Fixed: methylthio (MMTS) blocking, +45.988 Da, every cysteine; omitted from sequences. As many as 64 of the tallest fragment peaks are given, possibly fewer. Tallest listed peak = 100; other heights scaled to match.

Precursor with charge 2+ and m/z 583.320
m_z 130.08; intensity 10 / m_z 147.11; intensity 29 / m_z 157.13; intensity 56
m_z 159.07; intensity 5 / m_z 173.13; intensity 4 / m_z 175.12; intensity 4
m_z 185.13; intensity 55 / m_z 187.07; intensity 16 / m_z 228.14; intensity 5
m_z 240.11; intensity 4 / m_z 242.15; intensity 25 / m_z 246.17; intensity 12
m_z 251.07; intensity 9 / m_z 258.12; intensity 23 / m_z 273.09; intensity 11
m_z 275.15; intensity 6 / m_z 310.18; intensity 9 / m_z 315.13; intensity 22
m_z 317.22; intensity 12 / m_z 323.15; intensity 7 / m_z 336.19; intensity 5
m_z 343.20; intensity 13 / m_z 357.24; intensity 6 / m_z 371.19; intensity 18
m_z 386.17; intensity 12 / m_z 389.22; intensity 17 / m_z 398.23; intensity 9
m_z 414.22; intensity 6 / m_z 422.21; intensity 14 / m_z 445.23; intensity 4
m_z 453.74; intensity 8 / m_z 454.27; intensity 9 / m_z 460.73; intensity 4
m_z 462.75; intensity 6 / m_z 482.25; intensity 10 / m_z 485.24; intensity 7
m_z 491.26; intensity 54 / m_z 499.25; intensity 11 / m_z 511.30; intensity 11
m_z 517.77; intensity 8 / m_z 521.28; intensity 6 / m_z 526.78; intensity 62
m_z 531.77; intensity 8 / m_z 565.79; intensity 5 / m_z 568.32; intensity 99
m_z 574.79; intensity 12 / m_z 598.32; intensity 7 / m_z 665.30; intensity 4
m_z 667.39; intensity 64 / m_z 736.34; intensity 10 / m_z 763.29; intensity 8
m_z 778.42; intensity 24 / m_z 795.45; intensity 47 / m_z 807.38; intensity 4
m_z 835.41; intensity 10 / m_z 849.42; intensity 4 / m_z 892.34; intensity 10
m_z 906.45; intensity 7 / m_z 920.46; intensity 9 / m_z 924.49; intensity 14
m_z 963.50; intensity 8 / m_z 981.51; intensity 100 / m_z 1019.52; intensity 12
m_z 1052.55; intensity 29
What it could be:
1) LAGEQVGGHAVK, probability 99%
Modified residues: none
Elemental formula: C50H84N16O16
Intensity explained: 75%
Taxon: Heligmosomoides polygyrus
Residues the ladder does not order: G8-H9
Interpreted peaks: 981.51 -> y10, 568.32 -> y6, 667.39 -> y7, 526.78 -> y11(2+), 157.13 -> a2, 185.13 -> b2, 491.26 -> y10(2+), 795.45 -> y8, 147.11 -> y1, 1052.55 -> y11, 242.15 -> b3, 778.42 -> y8-NH3, 315.13 -> internal GEQ, 371.19 -> b4, 187.07 -> internal GE, 924.49 -> y9, 343.20 -> a4, 317.22 -> y3, 499.25 -> b5, 511.30 -> y5, 482.25 -> y10-H2O(2+), 398.23 -> y8(2+), 920.46 -> b10, 963.50 -> y10-H2O, 453.74 -> y9-H2O(2+), 517.77 -> y11-H2O(2+), 323.15 -> internal GGHA, 598.32 -> b6, 462.75 -> y9(2+), 849.42 -> b9, 460.73 -> b10(2+)

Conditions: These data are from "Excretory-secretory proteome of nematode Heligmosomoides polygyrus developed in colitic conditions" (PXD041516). The sample derives from Heligmosomoides polygyrus bakeri. Recorded for this sample: material: excretory-secretory products; time: L4 stage (6 days post infection). Protease: trypsin. MS/MS acquired on LTQ Orbitrap Elite.